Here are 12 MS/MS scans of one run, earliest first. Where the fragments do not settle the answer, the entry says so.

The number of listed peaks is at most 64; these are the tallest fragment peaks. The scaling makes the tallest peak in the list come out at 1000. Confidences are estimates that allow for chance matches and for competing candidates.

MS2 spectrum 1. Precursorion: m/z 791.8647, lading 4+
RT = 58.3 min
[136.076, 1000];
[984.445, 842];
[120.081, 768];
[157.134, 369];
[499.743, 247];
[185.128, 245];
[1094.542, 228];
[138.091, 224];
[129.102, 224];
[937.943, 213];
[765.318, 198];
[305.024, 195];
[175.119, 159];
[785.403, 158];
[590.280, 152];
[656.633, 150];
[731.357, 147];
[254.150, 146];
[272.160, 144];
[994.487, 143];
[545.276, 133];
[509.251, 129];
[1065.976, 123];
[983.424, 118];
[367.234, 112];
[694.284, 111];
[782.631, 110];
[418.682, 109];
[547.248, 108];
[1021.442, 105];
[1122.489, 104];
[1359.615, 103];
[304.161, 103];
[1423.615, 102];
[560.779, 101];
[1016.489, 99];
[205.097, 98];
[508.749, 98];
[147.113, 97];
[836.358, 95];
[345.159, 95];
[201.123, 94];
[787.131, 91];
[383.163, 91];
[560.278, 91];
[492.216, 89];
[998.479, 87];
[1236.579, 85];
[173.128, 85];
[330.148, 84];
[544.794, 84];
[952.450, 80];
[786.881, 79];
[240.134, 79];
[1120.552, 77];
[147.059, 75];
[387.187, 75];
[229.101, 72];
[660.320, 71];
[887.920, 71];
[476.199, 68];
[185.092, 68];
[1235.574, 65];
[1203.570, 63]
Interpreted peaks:
175.119	y(1)
304.161	y(2)
547.248	y(4)
694.284	y(5)
765.318	y(6)
383.163	y(6)++
836.358	y(7)
418.682	y(7)++
983.424	y(8)
492.216	y(8)++
1423.615	y(12)
984.445	y(17)++
656.633	y(17)+++
1065.976	y(18)++
345.159	b(3)
476.199	b(4)
660.320	b(6)
731.357	b(7)
1359.615	y(12)-CH4SO
952.450	y(17)-CH4SO++
1016.489	b(10)-H2O
157.134	int IA-CO
185.128	int IA
229.101	int PM
330.148	int PMT
545.276	int PMTSK
120.081	immonium F
136.076	immonium Y
Call: IGC[+71.0371]MIAATTTYPMTSKPEDVFAAM[+15.9949]ENER
Assignment confidence: 0.90

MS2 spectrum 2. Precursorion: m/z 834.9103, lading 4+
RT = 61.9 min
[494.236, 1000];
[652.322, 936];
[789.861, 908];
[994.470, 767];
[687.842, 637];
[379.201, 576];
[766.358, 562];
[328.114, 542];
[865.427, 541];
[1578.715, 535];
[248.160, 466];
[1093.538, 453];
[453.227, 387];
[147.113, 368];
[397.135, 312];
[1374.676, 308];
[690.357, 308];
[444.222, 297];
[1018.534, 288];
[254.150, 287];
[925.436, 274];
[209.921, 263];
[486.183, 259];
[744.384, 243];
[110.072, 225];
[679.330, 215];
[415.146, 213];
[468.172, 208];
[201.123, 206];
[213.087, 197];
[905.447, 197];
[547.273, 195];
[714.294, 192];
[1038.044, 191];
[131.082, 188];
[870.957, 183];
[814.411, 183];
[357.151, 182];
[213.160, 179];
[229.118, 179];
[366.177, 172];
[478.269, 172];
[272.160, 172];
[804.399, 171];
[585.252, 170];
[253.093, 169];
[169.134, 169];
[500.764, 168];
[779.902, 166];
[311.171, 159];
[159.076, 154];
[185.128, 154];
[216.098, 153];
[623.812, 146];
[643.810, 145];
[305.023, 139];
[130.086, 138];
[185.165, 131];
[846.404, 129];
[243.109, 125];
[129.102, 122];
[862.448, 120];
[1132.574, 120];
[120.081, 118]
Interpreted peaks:
147.113	y(1)
248.160	y(2)
379.201	y(3)
478.269	y(4)
652.322	y(5)
766.358	y(6)
865.427	y(7)
994.470	y(8)
1093.538	y(9)
547.273	y(9)++
1578.715	y(14)
789.861	y(14)++
846.404	y(15)++
925.436	y(17)++
253.093	b(2)
366.177	b(3)
494.236	b(4)
690.357	b(6)
804.399	b(7)
905.447	b(8)
453.227	b(8)++
1018.534	b(9)
1132.574	b(10)
623.812	b(11)++
1374.676	b(13)
687.842	b(13)++
744.384	b(14)++
779.902	b(15)++
129.102	y(1)-H2O
130.086	y(1)-NH3
444.222	b(8)-H2O++
500.764	b(9)-H2O++
643.810	b(12)-NH3++
679.330	b(13)-NH3++
814.411	b(16)-H2O++
870.957	b(17)-H2O++
131.082	int AS-CO
159.076	int AS
185.128	int AI
201.123	int SI
213.087	int PD
216.098	int NT
229.118	int DI
243.109	int NGA
254.150	int IAS-H2O
272.160	int IAS
311.171	int PVN
328.114	int PDD
357.151	int NNGA
415.146	int PDDS
486.183	int PDDSA
585.252	int PDDSAV
110.072	immonium H
Call: HDIQPVNTINNGAIASIPDDSAVEVNC[+71.0371]VMTK
Assignment confidence: 0.90

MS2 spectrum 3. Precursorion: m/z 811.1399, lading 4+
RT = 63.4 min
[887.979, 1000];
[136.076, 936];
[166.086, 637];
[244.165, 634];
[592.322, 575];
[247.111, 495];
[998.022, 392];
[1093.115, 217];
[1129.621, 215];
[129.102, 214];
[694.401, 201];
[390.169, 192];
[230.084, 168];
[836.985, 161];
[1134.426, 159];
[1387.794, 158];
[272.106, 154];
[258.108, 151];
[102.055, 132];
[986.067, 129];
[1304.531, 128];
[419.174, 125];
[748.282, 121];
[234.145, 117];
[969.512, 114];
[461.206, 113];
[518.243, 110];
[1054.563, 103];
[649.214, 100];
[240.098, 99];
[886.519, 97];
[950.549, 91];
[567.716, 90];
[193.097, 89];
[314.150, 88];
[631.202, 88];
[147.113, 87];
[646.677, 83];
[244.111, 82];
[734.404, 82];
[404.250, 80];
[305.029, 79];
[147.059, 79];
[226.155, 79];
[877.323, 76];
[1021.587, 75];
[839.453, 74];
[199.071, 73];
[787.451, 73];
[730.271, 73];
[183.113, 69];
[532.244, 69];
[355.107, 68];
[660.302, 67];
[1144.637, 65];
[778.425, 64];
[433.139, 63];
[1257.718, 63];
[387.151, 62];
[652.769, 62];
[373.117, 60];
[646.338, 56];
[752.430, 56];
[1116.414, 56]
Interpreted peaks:
147.113	y(1)
234.145	y(2)
404.250	y(4)
734.404	y(8)
1129.621	y(12)
1257.718	y(13)
752.430	y(15)++
839.453	y(16)++
887.979	y(17)++
592.322	y(17)+++
969.512	y(18)++
646.677	y(18)+++
998.022	y(19)++
1054.563	y(20)++
649.214	b(5)
748.282	b(6)
877.323	b(7)
1134.426	b(9)
1304.531	b(11)
129.102	y(1)-H2O
199.071	b(2)-H2O
373.117	b(3)-H2O
631.202	b(5)-H2O
730.271	b(6)-H2O
1116.414	b(9)-H2O
102.055	a(1)
226.155	int KP
240.098	int EQ-H2O
244.111	int PC[+71.0371]-CO
258.108	int EQ
272.106	int PC[+71.0371]
387.151	int EQE
419.174	int PC[+71.0371]F
433.139	int C[+71.0371]EE
518.243	int PC[+71.0371]FV
646.338	int PC[+71.0371]FVK
136.076	immonium Y
Call: ESC[+71.0371]EEVEQELGYPC[+71.0371]FVKPANLGSSVGISK
Assignment confidence: 0.90

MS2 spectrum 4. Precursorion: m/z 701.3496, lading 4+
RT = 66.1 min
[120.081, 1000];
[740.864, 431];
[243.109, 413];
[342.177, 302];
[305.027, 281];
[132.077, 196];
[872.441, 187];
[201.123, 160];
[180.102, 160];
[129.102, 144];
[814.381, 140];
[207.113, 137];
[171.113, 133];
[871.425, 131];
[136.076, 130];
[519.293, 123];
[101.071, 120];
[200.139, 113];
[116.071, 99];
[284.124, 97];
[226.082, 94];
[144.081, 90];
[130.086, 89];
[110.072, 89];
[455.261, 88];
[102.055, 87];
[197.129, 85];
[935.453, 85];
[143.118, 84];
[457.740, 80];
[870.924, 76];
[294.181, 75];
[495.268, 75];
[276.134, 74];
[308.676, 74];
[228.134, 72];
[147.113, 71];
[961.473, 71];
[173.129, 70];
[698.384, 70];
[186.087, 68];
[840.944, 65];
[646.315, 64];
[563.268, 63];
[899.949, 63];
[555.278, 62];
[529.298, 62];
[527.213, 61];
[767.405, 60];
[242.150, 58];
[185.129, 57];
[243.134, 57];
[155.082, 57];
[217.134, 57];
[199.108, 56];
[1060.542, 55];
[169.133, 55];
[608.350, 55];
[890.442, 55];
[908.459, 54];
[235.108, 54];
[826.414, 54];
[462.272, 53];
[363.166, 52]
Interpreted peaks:
147.113	y(1)
243.109	b(2)
342.177	b(3)
455.261	b(4)
698.384	b(7)
1060.542	b(10)
129.102	y(1)-H2O
130.086	y(1)-NH3
226.082	b(2)-NH3
767.405	b(8)-H2O
186.087	int GAG
284.124	int PGE
363.166	int SFQ
101.071	immonium Q
102.055	immonium E
110.072	immonium H
120.081	immonium F
Call: NQVLSGVSFQLM(+15.99)PGEVHALM(+15.99)GENGAGK
Assignment confidence: 0.60
Could also be: something unlisted, 0.40

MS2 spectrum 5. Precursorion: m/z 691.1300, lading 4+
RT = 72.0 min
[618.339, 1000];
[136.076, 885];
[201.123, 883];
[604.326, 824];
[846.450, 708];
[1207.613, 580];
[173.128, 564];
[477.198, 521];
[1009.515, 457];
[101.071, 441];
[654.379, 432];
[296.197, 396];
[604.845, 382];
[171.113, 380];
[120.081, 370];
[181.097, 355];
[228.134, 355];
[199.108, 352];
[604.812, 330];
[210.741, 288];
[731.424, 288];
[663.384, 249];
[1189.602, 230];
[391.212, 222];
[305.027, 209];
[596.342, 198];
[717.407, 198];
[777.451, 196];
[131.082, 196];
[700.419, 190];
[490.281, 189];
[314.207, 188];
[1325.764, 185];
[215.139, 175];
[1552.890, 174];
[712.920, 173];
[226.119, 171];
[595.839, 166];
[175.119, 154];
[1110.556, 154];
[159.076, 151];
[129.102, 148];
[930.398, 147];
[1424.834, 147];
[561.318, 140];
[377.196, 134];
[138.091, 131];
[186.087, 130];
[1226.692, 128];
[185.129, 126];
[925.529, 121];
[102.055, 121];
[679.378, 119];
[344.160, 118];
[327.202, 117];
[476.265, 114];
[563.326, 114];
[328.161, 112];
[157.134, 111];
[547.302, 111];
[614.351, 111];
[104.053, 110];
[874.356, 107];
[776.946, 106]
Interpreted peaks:
175.119	y(1)
377.196	y(3)
476.265	y(4)
547.302	y(5)
604.326	y(6)
717.407	y(7)
201.123	b(2)
314.207	b(3)
700.419	b(6)
925.529	b(8)
563.326	b(10)++
1226.692	b(11)
1325.764	b(12)
663.384	b(12)++
1424.834	b(13)
712.920	b(13)++
1552.890	b(14)
776.946	b(14)++
296.197	b(3)-H2O
604.845	b(11)-H2O++
654.379	b(12)-H2O++
173.128	a(2)
171.113	int IG
226.119	int PQ
228.134	int VQ
327.202	int VVQ
101.071	immonium Q
104.053	immonium M
136.076	immonium Y
777.451	b(14)++ iso1
Call: LSLMVRPQLSTVVQP(+15.99)TYDIGAVAMR
Assignment confidence: 0.90
Mods: oxidation on P15
Monoisotopic mass: 2760.4666 Da
Precursor mass error: +8.8 ppm

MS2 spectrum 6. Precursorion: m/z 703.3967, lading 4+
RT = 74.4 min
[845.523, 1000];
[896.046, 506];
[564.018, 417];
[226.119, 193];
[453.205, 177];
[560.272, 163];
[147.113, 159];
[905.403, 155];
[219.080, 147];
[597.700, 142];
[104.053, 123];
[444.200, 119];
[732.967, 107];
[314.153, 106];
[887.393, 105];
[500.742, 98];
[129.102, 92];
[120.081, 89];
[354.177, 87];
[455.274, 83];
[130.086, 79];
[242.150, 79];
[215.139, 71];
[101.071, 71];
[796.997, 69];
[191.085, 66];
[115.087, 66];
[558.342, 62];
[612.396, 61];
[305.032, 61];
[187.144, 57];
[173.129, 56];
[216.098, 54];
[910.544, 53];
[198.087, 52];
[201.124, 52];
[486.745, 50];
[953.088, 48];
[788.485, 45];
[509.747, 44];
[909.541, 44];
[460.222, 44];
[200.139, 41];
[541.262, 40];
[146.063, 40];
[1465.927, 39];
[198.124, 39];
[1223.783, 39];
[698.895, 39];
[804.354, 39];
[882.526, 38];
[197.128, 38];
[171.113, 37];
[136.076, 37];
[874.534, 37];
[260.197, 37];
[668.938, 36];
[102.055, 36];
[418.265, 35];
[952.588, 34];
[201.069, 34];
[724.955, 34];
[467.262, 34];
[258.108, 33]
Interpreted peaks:
147.113	y(1)
260.197	y(2)
418.265	y(4)
1223.783	y(11)
612.396	y(11)++
668.938	y(12)++
732.967	y(13)++
796.997	y(14)++
845.523	y(15)++
564.018	y(15)+++
896.046	y(16)++
597.700	y(16)+++
952.588	y(17)++
129.102	y(1)-H2O
130.086	y(1)-NH3
201.124	y(4)-NH3++
788.485	y(14)-NH3++
698.895	prec-H2O++++
187.144	int TI-CO
197.128	int PV
198.087	int TN-H2O
198.124	int PQ-CO
215.139	int TI
216.098	int TN
226.119	int PQ
242.150	int IQ
354.177	int PQQ
467.262	int PQQL
101.071	immonium Q
104.053	immonium M
953.088	y(17)++ iso1
Call: M(+15.99)SIQDTNTITPQQLINIRPVIASIK
Assignment confidence: 0.90
Mods: oxidation on M1
Monoisotopic mass: 2809.5372 Da
Precursor mass error: +7.3 ppm
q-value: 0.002

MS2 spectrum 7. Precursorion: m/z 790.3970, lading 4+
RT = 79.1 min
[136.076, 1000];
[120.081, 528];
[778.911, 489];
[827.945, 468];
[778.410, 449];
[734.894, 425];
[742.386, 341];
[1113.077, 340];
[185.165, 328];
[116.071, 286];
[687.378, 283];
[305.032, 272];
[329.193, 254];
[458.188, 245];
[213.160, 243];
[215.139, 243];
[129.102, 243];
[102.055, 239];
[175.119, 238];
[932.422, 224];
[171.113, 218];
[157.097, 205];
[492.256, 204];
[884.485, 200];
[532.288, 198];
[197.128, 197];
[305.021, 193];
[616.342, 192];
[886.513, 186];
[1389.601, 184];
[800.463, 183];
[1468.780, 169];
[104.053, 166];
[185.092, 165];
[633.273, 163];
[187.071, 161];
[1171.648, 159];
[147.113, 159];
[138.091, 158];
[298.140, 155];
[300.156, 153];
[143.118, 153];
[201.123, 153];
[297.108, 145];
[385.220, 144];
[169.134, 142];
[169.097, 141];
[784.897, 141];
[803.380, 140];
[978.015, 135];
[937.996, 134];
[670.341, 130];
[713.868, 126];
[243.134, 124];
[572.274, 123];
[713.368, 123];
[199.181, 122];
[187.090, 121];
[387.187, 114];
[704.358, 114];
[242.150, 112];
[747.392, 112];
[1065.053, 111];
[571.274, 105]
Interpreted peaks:
147.113	y(1)
385.220	y(3)
532.288	y(4)
886.513	y(7)
1171.648	y(10)
1468.780	y(13)
734.894	y(13)++
778.410	y(14)++
827.945	y(15)++
884.485	y(16)++
1113.077	y(21)++
742.386	y(21)+++
129.102	y(1)-H2O
116.071	y(2)-NH3++
242.150	int GIA
298.140	int PAE
300.156	int EGI
387.187	int SGEI
458.188	int PSSGE
571.274	int PSSGEI
102.055	immonium E
104.053	immonium M
120.081	immonium F
778.911	y(14)++ iso1
Call: MM(+15.99)GEGIAVEPSSGEIVSPAEGEVIQIFHTK
Assignment confidence: 0.65
Could also be: M(+15.99)MGEGIAVEPSSGEIVSPAEGEVIQIFHTK, 0.20

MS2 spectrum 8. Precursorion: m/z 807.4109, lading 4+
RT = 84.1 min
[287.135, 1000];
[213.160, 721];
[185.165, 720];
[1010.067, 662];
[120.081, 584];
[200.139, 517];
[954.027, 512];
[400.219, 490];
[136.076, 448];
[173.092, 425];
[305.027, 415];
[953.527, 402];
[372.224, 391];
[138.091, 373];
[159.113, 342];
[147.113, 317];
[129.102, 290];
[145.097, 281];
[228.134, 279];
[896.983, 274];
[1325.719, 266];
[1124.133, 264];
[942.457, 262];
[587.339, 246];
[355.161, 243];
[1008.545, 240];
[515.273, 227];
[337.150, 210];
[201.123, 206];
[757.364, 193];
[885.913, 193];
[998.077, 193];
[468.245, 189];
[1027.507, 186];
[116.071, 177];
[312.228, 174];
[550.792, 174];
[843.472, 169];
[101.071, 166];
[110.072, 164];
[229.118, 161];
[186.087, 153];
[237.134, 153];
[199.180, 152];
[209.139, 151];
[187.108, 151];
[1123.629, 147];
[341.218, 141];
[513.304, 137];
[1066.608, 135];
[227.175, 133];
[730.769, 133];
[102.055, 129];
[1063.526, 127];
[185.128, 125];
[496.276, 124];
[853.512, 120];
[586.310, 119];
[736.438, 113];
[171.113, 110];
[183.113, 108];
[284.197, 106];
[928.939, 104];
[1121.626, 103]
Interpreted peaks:
147.113	y(1)
213.160	b(2)
129.102	y(1)-H2O
185.165	a(2)
101.071	immonium Q
102.055	immonium E
110.072	immonium H
Call: VLGISC[+71.0371]ISNAAAGILDQPLSHDEVM[+15.9949]EVTEK
Assignment confidence: 0.60
Could also be: something unlisted, 0.40

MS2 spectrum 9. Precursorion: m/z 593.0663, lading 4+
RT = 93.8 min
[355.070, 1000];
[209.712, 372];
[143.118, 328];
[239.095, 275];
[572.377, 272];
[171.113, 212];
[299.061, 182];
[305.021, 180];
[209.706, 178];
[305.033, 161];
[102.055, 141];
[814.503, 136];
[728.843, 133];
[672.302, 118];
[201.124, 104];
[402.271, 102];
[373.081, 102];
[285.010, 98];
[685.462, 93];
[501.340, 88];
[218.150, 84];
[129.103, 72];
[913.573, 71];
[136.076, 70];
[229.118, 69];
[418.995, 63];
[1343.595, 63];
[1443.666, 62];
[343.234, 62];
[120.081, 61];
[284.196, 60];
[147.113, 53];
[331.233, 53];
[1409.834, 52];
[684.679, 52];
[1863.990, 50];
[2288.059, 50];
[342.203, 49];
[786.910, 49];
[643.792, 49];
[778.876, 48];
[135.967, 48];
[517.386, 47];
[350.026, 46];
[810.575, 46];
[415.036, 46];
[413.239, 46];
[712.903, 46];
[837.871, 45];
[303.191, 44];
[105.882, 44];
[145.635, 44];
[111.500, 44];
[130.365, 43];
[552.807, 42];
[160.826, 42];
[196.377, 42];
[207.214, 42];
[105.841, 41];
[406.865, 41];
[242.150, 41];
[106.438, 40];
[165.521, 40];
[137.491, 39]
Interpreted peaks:
147.113	y(1)
218.150	y(2)
331.233	y(3)
402.271	y(4)
501.340	y(5)
572.377	y(6)
685.462	y(7)
343.234	y(7)++
814.503	y(8)
913.573	y(9)
171.113	b(2)
1343.595	b(12)
672.302	b(12)++
728.843	b(13)++
129.103	y(1)-H2O
201.124	y(2)-NH3
143.118	a(2)
242.150	int AVA
284.196	int LAV
342.203	int EIV
413.239	int VELA
102.055	immonium E
Call: AVEDKLEDANEEIVELAVALAK
Assignment confidence: 0.99
Mods: none
Monoisotopic mass: 2368.2373 Da
Precursor mass error: -0.5 ppm
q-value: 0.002

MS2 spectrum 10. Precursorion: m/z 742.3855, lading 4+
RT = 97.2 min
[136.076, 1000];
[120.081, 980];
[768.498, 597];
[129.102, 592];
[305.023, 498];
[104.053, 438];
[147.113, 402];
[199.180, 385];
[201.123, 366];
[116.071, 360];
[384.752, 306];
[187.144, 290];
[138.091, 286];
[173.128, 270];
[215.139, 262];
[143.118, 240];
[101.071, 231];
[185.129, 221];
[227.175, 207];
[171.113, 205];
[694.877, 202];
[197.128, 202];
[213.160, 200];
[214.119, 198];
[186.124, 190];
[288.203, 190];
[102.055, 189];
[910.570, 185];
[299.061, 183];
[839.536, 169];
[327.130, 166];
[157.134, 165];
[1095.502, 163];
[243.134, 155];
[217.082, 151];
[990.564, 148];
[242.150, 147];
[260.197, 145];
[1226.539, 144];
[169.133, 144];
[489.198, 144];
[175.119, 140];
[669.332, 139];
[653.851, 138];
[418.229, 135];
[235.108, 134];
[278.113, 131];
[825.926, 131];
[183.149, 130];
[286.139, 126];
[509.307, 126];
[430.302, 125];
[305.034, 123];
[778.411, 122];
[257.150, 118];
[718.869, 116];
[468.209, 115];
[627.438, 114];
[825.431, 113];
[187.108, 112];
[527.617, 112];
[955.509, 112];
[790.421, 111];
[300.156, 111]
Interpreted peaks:
147.113	y(1)
260.197	y(2)
187.144	y(3)++
430.302	y(4)
768.498	y(7)
384.752	y(7)++
839.536	y(8)
910.570	y(9)
1095.502	b(9)
1226.539	b(10)
129.102	y(1)-H2O
169.133	b(3)-H2O++
214.119	int GVG
242.150	int GLA
509.307	int PQIGI
101.071	immonium Q
102.055	immonium E
104.053	immonium M
136.076	immonium Y
Call: KLLDDMYDTMLEM(+15.99)DGVGLAAPQIGILK
Assignment confidence: 0.80
Could also be: KLLDDMYDTM(+15.99)LEMDGVGLAAPQIGILK, 0.10

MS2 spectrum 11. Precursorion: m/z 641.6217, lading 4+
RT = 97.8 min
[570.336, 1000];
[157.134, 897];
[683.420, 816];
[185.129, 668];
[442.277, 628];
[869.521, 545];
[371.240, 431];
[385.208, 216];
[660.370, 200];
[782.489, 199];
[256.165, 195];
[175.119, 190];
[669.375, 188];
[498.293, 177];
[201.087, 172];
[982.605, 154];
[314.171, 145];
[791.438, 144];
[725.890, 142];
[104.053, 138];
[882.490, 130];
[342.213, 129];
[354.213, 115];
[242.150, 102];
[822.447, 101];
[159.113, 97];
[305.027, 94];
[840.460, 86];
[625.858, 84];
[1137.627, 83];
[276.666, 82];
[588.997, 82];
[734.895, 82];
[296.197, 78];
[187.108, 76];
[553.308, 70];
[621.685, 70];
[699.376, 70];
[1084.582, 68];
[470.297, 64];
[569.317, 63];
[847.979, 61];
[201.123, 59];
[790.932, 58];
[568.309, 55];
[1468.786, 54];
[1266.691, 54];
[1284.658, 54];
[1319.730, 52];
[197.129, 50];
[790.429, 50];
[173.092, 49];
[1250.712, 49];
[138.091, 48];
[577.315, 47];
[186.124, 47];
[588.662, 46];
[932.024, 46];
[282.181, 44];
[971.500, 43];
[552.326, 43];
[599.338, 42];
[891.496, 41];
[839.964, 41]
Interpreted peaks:
175.119	y(1)
371.240	y(3)
186.124	y(3)++
442.277	y(4)
570.336	y(5)
683.420	y(6)
342.213	y(6)++
782.489	y(7)
869.521	y(8)
982.605	y(9)
185.129	b(2)
256.165	b(3)
385.208	b(4)
498.293	b(5)
1137.627	b(11)
569.317	b(11)++
1250.712	b(12)
625.858	b(12)++
669.375	b(13)++
1468.786	b(14)
734.895	b(14)++
791.438	b(15)++
847.979	b(16)++
891.496	b(17)++
354.213	y(3)-NH3
553.308	y(5)-NH3
1319.730	b(13)-H2O
660.370	b(13)-H2O++
725.890	b(14)-H2O++
882.490	b(17)-H2O++
932.024	b(18)-H2O++
157.134	a(2)
470.297	a(5)
159.113	int SV-CO
173.092	int AE-CO
187.108	int SV
197.129	int PV
201.087	int AE
201.123	int LS
242.150	int LQ
314.171	int LAE
104.053	immonium M
Call: ALAELPSREGLLSMLLSVLQAPVR
Assignment confidence: 0.99
Mods: none
Monoisotopic mass: 2562.4567 Da
Precursor mass error: +0.4 ppm
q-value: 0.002

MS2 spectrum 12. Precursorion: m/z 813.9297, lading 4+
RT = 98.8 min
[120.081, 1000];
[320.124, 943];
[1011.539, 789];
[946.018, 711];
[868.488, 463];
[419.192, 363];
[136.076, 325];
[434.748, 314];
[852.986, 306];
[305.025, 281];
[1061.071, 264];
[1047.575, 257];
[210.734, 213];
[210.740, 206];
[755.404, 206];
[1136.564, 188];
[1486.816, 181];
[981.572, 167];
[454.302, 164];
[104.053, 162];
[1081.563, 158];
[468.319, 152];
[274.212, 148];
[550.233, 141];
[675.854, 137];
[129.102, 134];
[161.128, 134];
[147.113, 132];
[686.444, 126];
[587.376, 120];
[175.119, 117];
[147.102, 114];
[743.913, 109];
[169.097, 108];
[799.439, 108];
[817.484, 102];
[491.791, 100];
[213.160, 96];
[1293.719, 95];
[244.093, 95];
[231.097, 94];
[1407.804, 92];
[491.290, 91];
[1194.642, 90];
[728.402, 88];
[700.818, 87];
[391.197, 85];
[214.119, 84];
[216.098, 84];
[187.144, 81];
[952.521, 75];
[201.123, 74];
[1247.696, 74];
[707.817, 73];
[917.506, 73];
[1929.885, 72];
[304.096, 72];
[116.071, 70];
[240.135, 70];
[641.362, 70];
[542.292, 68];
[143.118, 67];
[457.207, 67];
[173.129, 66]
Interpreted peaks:
147.113	y(1)
187.144	y(3)++
1136.564	y(22)++
542.292	b(6)
641.362	b(7)
755.404	b(8)
868.488	b(9)
434.748	b(9)++
981.572	b(10)
491.290	b(10)++
129.102	y(1)-H2O
169.097	b(2)-NH3
675.854	b(15)-NH3++
216.098	int GSA
240.135	int APA
244.093	int GGE
104.053	immonium M
136.076	immonium Y
491.791	b(10)++ iso1
Call: KGGGEIVNLLGNGSAYYAPAASLTEM(+15.99)VEAILK
Assignment confidence: 0.60
Could also be: something unlisted, 0.40

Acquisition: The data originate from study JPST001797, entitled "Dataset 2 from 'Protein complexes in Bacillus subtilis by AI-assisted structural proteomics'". Sample from Bacillus subtilis subsp. subtilis str. 168. Whole-cell crosslinking mass spectrometry maps protein-protein interactions in Bacillus subtilis. Cells were crosslinked in suspension with the cleavable crosslinker DSSO, lysed, and this dataset covers the cell debris (insoluble) proteome, digested, enriched and fractionated by strong cation exchange and peptide size exclusion chromatography. Interactions were used to validate AlphaFold-Multimer structural models. In-cell DSSO crosslinking, lysis, insoluble debris fraction, tryptic digestion, SCX enrichment/fractionation then peptide SEC; LC-MS/MS on Q Exactive HF with Ultimate 3000 UHPLC. Conditions of this sample: strain: 168; material: cell debris (insoluble fraction); treatment: in-cell crosslinking with DSSO; fraction: SCX 3, SEC 6. The protease used was trypsin. Instrument = Q Exactive HF.